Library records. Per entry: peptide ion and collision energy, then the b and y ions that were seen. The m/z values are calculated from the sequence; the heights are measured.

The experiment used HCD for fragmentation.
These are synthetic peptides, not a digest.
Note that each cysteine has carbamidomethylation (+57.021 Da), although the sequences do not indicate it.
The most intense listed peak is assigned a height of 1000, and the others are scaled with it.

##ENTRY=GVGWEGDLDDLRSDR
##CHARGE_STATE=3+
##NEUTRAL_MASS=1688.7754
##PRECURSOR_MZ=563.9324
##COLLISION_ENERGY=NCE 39
#Ion m/z, INTENSITY, assignment
157.097, 208, b2
175.119, 564, y1
214.119, 60, b3
267.143, 23, y4^2
290.146, 28, y2
323.685, 1000, y5^2
377.178, 126, y3
381.199, 399, y6^2
400.198, 16, b4
438.712, 54, y7^2
495.254, 418, y8^2
529.241, 7, b5
533.279, 3, y4
552.768, 43, y9^2
581.278, 311, y10^2
645.800, 260, y11^2
738.839, 33, y12^2
758.339, 15, b14^2
761.390, 9, y6
767.350, 166, y13^2
876.417, 5, y7
989.501, 4, y8
1157.511, 4, b11
1161.549, 3, y10
1290.592, 2, y11

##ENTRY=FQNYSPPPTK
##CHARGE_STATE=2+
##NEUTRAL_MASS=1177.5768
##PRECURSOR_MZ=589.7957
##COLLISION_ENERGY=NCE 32
#Ion m/z, INTENSITY, assignment
147.113, 44, y1
248.160, 21, y2
270.163, 5, y5^2
276.134, 438, b2
313.679, 3, y6^2
345.213, 140, y3
390.177, 122, b3
442.266, 373, y4
516.261, 9, y9^2
539.319, 1000, y5
553.241, 24, b4
626.351, 303, y6
640.273, 16, b5
789.414, 128, y7
834.378, 6, b7
903.457, 476, y8
1031.516, 20, y9

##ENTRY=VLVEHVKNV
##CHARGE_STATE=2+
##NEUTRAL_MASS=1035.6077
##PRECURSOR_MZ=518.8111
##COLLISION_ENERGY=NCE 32
#Ion m/z, INTENSITY, assignment
118.086, 56, y1
213.160, 1000, b2
232.129, 190, y2
298.679, 94, y5^2
312.228, 95, b3
360.224, 361, y3
363.201, 126, y6^2
403.250, 18, b7^2
412.735, 295, y7^2
441.271, 33, b4
459.293, 172, y4
460.272, 89, b8^2
469.277, 372, y8^2
578.330, 354, b5
596.352, 355, y5
677.398, 191, b6
725.394, 361, y6
805.493, 71, b7
824.462, 552, y7
919.536, 33, b8
937.547, 182, y8

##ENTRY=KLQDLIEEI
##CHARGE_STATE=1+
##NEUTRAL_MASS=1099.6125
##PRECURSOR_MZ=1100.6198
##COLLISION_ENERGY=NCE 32
#Ion m/z, INTENSITY, assignment
370.245, 458, b3
485.272, 1000, b4
598.356, 884, b5
711.440, 803, b6
840.483, 410, b7
969.525, 398, b8

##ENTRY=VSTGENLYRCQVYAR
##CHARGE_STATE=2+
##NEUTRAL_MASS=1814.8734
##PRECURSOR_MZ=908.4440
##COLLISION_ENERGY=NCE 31
#Ion m/z, INTENSITY, assignment
175.119, 1000, y1
246.156, 190, y2
409.219, 294, y3
474.219, 79, b5
508.288, 91, y4
614.816, 111, y9^2
636.346, 156, y5
654.804, 87, b11^2
671.838, 817, y10^2
704.338, 143, b12^2
796.377, 254, y6
815.394, 131, y13^2
864.410, 74, b8
1020.511, 130, b9
1308.600, 114, b11
1407.669, 221, b12
1570.732, 98, b13
1641.769, 235, b14

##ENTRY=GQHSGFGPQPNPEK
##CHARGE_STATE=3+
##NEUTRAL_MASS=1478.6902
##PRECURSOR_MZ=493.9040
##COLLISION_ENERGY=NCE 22
#Ion m/z, INTENSITY, assignment
147.113, 23, y1
186.087, 9, b2
187.108, 3, y3^2
292.656, 183, y5^2
307.638, 6, b6^2
323.146, 16, b3
336.148, 28, b7^2
373.208, 89, y3
384.675, 147, b8^2
405.211, 298, y7^2
410.178, 10, b4
433.722, 104, y8^2
448.704, 496, b9^2
467.200, 15, b5
487.251, 36, y4
497.230, 9, b10^2
507.256, 6, y9^2
554.252, 19, b11^2
579.283, 4, y11^2
584.304, 1000, y5
614.268, 130, b6
647.812, 15, y12^2
667.300, 19, b13^2
671.290, 271, b7
712.362, 37, y6
768.342, 14, b8
809.415, 28, y7
866.437, 7, y8
896.401, 63, b9